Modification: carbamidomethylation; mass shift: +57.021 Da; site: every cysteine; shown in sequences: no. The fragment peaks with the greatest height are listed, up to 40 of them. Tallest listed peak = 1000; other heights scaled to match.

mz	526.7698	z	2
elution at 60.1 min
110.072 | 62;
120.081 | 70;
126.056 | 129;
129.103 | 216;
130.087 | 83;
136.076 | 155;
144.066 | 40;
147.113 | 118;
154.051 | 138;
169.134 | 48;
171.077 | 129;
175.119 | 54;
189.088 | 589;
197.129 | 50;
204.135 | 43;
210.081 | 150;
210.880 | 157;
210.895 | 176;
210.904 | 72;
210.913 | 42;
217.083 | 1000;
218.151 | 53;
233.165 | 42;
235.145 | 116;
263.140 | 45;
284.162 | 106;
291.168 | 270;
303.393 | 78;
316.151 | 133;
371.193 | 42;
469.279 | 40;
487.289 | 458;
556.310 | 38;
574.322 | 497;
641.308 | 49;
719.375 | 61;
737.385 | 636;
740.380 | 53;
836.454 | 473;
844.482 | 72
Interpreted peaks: {"y1 +K": 147.113, "y2 +G": 204.135, "y3 +S": 291.168, "y5 +PV": 487.289, "y6 +S": 574.322, "y7 +Y": 737.385, "y8 +V": 836.454, "b2 +SE": 217.083, "b3 +V": 316.151, "y1-H2O": 129.103, "y1-NH3": 130.087, "y5-H2O": 469.279, "y5-H2O++": 235.145, "y6-H2O": 556.310, "y7-H2O": 719.375, "a2": 189.088, "internal-PV-CO": 169.134, "internal-PV": 197.129, "internal-VY": 263.140, "internal-SPV": 284.162, "internal-SPVS": 371.193, "imm. Y": 136.076}
Interpretation: SEVYSPVSGK, firm
Modified residues: none | Theoretical neutral mass: 1051.5186 Da | Mass error: +6.1 ppm | Share of listed intensity explained: 77% | Bonds covered: 7 of 9 | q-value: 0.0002 | Protein match: Glycine cleavage system H protein, mitochondrial (ppl, Q9U616) | Position in protein: 101-110 | Peptide ends: one end was not made by the enzyme | Order not fixed by the main ion series: S1-E2, P6-V7

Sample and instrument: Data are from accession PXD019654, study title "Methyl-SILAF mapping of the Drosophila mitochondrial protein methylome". Species sampled: Drosophila melanogaster. Proteins were cut into peptides with trypsin. Fragmented by HCD.